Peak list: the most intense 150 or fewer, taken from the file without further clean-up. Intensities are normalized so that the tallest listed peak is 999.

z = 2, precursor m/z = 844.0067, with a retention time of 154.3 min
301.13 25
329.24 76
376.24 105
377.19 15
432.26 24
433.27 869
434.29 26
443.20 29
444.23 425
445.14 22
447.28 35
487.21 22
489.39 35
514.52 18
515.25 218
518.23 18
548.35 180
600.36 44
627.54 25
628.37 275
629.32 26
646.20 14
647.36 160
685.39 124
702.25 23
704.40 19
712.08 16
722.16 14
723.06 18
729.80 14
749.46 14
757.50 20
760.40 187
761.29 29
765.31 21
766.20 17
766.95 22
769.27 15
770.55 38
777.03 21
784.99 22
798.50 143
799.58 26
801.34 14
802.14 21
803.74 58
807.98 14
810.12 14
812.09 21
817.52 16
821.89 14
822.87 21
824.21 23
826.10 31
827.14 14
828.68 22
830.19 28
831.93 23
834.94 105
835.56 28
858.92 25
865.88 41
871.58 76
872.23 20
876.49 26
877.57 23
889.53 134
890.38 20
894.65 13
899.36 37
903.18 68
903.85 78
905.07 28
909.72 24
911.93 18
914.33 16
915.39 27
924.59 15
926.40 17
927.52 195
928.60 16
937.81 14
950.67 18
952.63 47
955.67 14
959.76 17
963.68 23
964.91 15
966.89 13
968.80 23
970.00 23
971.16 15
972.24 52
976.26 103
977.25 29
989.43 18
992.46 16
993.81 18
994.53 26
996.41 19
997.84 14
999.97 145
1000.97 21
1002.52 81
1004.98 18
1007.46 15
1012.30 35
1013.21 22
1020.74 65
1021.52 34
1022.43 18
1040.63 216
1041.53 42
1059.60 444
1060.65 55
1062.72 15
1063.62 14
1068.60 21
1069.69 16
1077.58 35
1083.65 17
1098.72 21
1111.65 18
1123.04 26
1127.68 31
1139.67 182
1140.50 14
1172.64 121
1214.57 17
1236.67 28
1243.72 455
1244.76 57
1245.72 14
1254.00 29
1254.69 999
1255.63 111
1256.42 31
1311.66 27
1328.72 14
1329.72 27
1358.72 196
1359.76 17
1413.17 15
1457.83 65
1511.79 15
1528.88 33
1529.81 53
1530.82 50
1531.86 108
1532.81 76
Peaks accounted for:
m/z 376.24: y1 +K[+229.1629]
m/z 433.27: y2 +G
m/z 548.35: y3 +D
m/z 647.36: y4 +V
m/z 760.40: y5 +L
m/z 889.53: y6 +E
m/z 1002.52: y7 +L
m/z 1059.60: y8 +G
m/z 1172.64: y9 +I
m/z 1243.72: y10 +A
m/z 1358.72: y11 +D
m/z 329.24: b1 +[+229.1629]-V
m/z 444.23: b2 +D
m/z 515.25: b3 +A
m/z 628.37: b4 +I
m/z 685.39: b5 +G
m/z 798.50: b6 +L
m/z 927.52: b7 +E
m/z 1040.63: b8 +L
m/z 1139.67: b9 +V
m/z 1254.69: b10 +D
m/z 1311.66: b11 +G
m/z 871.58: y6-H2O
m/z 1236.67: b10-H2O
m/z 301.13: a1
m/z 487.21: a3
m/z 600.36: a4
m/z 834.94: precursor-H2O++
m/z 377.19: y1 13C
m/z 434.29: y2 13C
m/z 445.14: b2 13C
m/z 761.29: y5 13C
m/z 799.58: b6 13C
m/z 890.38: y6 13C
m/z 928.60: b7 13C
m/z 1060.65: y8 13C
m/z 1140.50: b9 13C
m/z 1244.76: y10 13C
m/z 1255.63: b10 13C
m/z 1359.76: y11 13C
Candidates:
1. [+229.1629]-VDAIGLELVDGK[+229.1629] - 99%
PTMs: a TMT 6/10/11-plex tag on the N-terminus and a TMT 6/10/11-plex tag on K12
Molecular formula: C70[13C]8H133N15[15N]2O23
Matched intensity: 68%
Bonds covered: 11 of 11
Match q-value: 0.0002
From protein: Laminin subunit alpha-1 (LAMA1, P25391)
Precursor neutral mass: 1685.999 Da
Stretches of unproven order: none

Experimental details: The sample material stems from Homo sapiens. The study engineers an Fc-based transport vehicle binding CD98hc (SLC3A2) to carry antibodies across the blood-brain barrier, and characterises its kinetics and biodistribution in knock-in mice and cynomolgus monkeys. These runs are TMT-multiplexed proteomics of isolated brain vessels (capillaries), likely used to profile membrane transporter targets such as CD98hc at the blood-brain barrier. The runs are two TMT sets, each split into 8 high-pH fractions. The proteins underwent trypsin digestion. The spectra come from Orbitrap Fusion, and fragmentation was by CID. The fragment scans are low resolution (about ±0.5 m/z).